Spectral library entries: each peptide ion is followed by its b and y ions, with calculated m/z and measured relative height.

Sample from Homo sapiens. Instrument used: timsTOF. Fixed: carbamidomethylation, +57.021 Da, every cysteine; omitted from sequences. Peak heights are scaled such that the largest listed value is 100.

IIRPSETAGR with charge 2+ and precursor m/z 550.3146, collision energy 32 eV
383.2765 55 b3
404.2252 49 y4
533.2678 32 y5
567.3613 30 b5
620.2998 41 y6
696.4039 79 b6
717.3526 52 y7
797.4516 100 b7
868.4887 39 b8
873.4537 41 y8
925.5101 93 b9
986.5378 28 y9

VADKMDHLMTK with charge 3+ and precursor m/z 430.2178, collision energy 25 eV
315.1756 49 y5++
330.6547 47 b6++
379.2010 21 y3
399.1842 29 b7++
438.2093 18 y7++
455.7262 100 b8++
492.2850 29 y4
545.2752 9 b5
559.7703 49 y9++
571.7703 39 b10++
595.2888 40 y10++
629.3439 66 y5
660.3021 20 b6
744.3709 17 y6
797.3610 57 b7
875.4114 34 y7

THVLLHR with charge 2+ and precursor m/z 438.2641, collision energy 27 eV
239.1139 10 b2
312.1779 6 y2
338.1823 10 b3
425.2619 28 y3
451.2664 9 b4
538.3460 64 y4
564.3504 7 b5
637.4144 100 y5
701.4093 11 b6
774.4733 8 y6

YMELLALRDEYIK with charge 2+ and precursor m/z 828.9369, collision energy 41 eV
260.1969 37 y2
295.1111 81 b2
423.2602 64 y3
424.1537 60 b3
537.2377 56 b4
552.3028 44 y4
721.3589 79 b6
823.4308 32 y6
936.5149 73 y7
990.5441 24 b8
1007.5520 24 y8
1105.5710 52 b9
1120.6361 41 y9
1233.7201 33 y10
1234.6136 62 b10
1362.7627 42 y11
1397.6770 38 b11
1510.7610 100 b12

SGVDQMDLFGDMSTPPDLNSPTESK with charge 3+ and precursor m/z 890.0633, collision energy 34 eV
359.1561 12 b4
487.2147 12 b5
544.2669 37 y10++
561.2878 32 y5
592.7933 100 y11++
618.2552 26 b6
643.3171 39 y12++
648.3199 29 y6
733.2821 19 b7
838.3776 35 y16++
846.3662 32 b8
875.4469 18 y8
911.9118 29 y17++
968.4539 18 y18++
993.4346 31 b9
1025.9673 33 y19++
1050.4561 14 b10
1087.5266 22 y10
1091.4875 20 y20++
1165.4830 12 b11
1184.5793 13 y11
1285.6271 12 y12
1383.5555 17 b13
1484.6031 46 b14

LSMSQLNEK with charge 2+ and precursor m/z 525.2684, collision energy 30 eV
201.1234 21 b2
276.1554 17 y2
390.1983 66 y3
419.1959 15 b4
503.2824 17 y4
547.2545 27 b5
631.3409 70 y5
660.3385 10 b6
718.3730 100 y6
774.3815 23 b7
849.4135 97 y7
903.4241 10 b8
936.4455 49 y8

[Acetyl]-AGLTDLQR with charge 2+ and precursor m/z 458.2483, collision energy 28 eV
284.1605 29 b3
303.1775 24 y2
385.2082 20 b4
416.2616 52 y3
500.2351 14 b5
531.2885 32 y4
632.3362 100 y5
741.3777 14 b7
745.4203 20 y6
802.4418 40 y7

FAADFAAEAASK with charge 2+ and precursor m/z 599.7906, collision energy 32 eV
219.1128 26 b2
290.1499 14 b3
305.1819 26 y3
376.2191 32 y4
405.1768 57 b4
505.2617 36 y5
552.2453 18 b5
576.2988 36 y6
623.2824 16 b6
647.3359 79 y7
694.3195 6 b7
794.4043 45 y8
823.3621 21 b8
909.4312 100 y9
965.4363 12 b10
980.4683 71 y10
1051.5055 11 y11
1052.4684 29 b11

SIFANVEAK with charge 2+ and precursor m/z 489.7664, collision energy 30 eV
218.1499 23 y2
347.1925 11 y3
348.1918 19 b3
446.2609 15 y4
533.2719 34 b5
560.3038 34 y5
631.3409 79 y6
632.3402 31 b6
761.3828 11 b7
778.4094 100 y7
832.4199 19 b8

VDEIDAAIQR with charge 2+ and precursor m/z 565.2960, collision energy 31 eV
215.1026 21 b2
303.1775 8 y2
344.1452 10 b3
416.2616 17 y3
457.2293 9 b4
487.2987 17 y4
558.3358 55 y5
572.2562 16 b5
643.2933 9 b6
673.3628 100 y6
714.3304 11 b7
786.4468 56 y7
827.4146 10 b8
915.4894 54 y8
1030.5164 20 y9

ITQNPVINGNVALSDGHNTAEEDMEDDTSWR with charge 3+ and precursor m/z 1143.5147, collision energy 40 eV
457.2405 96 b4
664.3049 64 y5
880.4887 30 b8
1195.5646 95 b23++
1221.6586 74 b12
1486.6517 100 y27++
1607.7025 59 y29++

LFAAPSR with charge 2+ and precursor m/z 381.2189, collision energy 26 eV
261.1598 56 b2
332.1969 45 b3
430.2408 28 y4
500.2867 36 b5
501.2780 100 y5
648.3464 49 y6

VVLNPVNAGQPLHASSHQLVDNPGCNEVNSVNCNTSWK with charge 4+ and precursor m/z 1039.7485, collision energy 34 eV
333.1921 50 y2
426.2711 43 b4
605.2695 55 y10++
654.8037 57 y11++
909.3883 78 y7
933.3989 100 y16++
1008.4567 44 y8
1095.4888 64 y9
1209.5317 25 y10
1424.6934 26 b27++